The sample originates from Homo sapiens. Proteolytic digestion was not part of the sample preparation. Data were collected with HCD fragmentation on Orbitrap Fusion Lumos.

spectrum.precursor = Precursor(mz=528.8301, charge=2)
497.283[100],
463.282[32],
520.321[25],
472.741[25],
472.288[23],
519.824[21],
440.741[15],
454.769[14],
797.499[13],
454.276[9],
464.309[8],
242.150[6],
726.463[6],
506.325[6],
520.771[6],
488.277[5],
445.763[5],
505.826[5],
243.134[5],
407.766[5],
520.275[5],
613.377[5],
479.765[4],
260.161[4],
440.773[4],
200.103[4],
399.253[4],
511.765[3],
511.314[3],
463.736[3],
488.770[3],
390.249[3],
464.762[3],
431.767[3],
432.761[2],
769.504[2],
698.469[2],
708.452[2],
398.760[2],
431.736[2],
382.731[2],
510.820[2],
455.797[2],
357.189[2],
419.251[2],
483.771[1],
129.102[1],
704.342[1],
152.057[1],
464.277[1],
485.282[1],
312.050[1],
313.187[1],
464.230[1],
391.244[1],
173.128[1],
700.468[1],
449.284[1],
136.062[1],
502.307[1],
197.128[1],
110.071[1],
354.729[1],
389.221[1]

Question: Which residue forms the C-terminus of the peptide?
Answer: That is leucine or isoleucine (L/I).

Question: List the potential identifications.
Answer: EARKKLAQI
Conf.: 0.99

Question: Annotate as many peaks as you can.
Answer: b8++ = 463.28 | p-NH3++ = 520.32 | p-H2O++ = 519.82 | b8-NH3++ = 454.77 | b7 = 797.50 | b8-H2O++ = 454.28 | y8++ = 464.31 | y2-H2O = 242.15 | b6 = 726.46 | y2-NH3 = 243.13 | b5 = 613.38 | y2 = 260.16 | b7++ = 399.25 | b7-H2O++ = 390.25 | a7 = 769.50 | a6 = 698.47 | b6-H2O = 708.45 | y8-NH3++ = 455.80 | b3 = 357.19 | b4 = 485.28 | y3-H2O = 313.19 | y6 = 700.47 | b6-H2O++ = 354.73

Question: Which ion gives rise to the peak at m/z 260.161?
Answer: The peak at m/z 260.161 is the ion y2, which here means the last 2 residues (QI), charge 1+.

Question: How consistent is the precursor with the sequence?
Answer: Using the theoretical m/z of 528.8298, one obtains an error of +0.5 ppm.

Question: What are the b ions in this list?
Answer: b3, b4, b5, b6, b7 and b8.